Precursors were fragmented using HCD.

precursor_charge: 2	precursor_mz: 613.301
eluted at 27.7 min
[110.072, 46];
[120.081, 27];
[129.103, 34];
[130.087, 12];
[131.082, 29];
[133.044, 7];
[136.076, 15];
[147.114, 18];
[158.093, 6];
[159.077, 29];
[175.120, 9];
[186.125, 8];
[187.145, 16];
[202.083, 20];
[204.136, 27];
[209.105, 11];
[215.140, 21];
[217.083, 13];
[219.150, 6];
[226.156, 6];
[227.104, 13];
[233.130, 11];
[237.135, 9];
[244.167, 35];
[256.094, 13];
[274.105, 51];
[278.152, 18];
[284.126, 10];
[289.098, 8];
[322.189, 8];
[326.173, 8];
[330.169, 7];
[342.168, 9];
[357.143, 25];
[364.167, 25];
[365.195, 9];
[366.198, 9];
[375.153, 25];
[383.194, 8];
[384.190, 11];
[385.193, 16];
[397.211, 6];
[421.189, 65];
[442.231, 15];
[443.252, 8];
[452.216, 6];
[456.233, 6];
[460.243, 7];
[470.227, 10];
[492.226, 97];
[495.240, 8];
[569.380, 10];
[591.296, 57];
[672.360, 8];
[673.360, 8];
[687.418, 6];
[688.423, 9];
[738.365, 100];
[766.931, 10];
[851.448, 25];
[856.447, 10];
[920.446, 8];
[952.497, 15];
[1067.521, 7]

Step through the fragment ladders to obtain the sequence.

Precursor record: m/z 613.301 | charge 2+ | neutral mass 1224.587 Da.

Starting from water plus a proton (19.018), the y series reads from the C-terminus:
y1 147.114: +128.096 = K
y2 204.136: +57.022 = G
y3 364.167: +160.031 = C(+57.02)
y4 421.189: +57.022 = G
y5 492.226: +71.037 = A
y6 591.296: +99.070 = V
y7 738.365: +147.069 = F
y8 851.448: +113.083 = L/I
y9 952.497: +101.049 = T
y10 1067.521: +115.024 = D
Taking the last y ion from MH+ leaves 158.07 = a gap that could be A + S, or G + T

b-ion ladder, read starting at the N-terminus, from a single proton (1.007):
b2 159.077: +158.070 = a gap that could be A + S, or G + T
b3 274.105: +115.028 = D
b4 375.153: +101.048 = T

These steps get as far as <158.070>DTLFVAGC(+57.02)GK, leaving the gaps open. L = Leu or Ile.

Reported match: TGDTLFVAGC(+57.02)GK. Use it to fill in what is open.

158.070 Da is TG, whose residues add up to 158.069.
The peptide's calculated mass is 1224.581 Da.

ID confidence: secure, 99%
Ion assignments:
* 120.081 = Imm-F
* 129.103 = y1-H2O
* 130.087 = y1-NH3
* 131.082 = a2
* 133.044 = Imm-C(cam)
* 147.114 = y1
* 159.077 = b2
* 186.125 = y2-H2O
* 187.145 = int. TL-CO
* 204.136 = y2
* 215.140 = int. TL
* 217.083 = int. DT
* 256.094 = b3-H2O
* 274.105 = b3
* 289.098 = int. AGC(+57.02)
* 330.169 = int. DTL
* 357.143 = b4-H2O
* 364.167 = y3
* 375.153 = b4
* 421.189 = y4
* 470.227 = b5-H2O
* 492.226 = y5
* 591.296 = y6
* 738.365 = y7
* 851.448 = y8
* 952.497 = y9
* 1067.521 = y10